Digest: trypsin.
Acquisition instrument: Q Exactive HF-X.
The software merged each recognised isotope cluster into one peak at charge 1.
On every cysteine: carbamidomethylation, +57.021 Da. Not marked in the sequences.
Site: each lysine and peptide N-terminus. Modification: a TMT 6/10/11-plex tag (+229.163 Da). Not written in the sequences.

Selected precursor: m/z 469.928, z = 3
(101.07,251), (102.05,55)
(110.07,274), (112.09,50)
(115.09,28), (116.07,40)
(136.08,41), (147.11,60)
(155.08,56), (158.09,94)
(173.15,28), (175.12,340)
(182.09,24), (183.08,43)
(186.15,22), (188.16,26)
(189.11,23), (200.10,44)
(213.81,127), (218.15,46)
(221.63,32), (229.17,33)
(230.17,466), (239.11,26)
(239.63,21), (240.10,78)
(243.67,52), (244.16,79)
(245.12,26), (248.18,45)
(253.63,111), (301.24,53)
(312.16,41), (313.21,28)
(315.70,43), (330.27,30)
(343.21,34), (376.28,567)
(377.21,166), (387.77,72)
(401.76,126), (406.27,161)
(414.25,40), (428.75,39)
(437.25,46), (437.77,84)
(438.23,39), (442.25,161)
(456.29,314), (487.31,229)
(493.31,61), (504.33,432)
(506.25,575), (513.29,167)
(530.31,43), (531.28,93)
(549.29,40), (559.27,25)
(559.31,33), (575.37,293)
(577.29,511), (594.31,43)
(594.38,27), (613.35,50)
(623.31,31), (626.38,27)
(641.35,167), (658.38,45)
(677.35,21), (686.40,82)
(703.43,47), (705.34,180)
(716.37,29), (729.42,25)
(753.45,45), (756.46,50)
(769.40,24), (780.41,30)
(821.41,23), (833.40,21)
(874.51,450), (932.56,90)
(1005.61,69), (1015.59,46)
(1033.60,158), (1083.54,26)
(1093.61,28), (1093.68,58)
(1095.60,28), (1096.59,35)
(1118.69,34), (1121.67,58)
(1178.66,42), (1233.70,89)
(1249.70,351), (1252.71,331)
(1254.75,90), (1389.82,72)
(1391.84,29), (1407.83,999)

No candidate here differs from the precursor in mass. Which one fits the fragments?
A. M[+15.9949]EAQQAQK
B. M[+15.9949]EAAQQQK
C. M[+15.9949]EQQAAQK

A. The counts of b and y ions that match are 9 for A, 5 for B and 6 for C.

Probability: 99%
Fragment ions: 101.07 (immonium Q); 102.05 (immonium E); 230.17 (whole tag); 244.16 (y2-NH3++); 376.28 (y1+); 377.21 (b1+); 442.25 (b2-CH4SO+); 487.31 (y2-NH3+); 504.33 (y2+); 506.25 (b2+); 513.29 (b3-CH4SO+); 549.29 (a3+); 559.27 (b3-H2O+); 575.37 (y3+); 577.29 (b3+); 641.35 (b4-CH4SO+); 677.35 (a4+); 686.40 (y4-NH3+); 703.43 (y4+); 705.34 (b4+); 769.40 (b5-CH4SO+); 833.40 (b5+)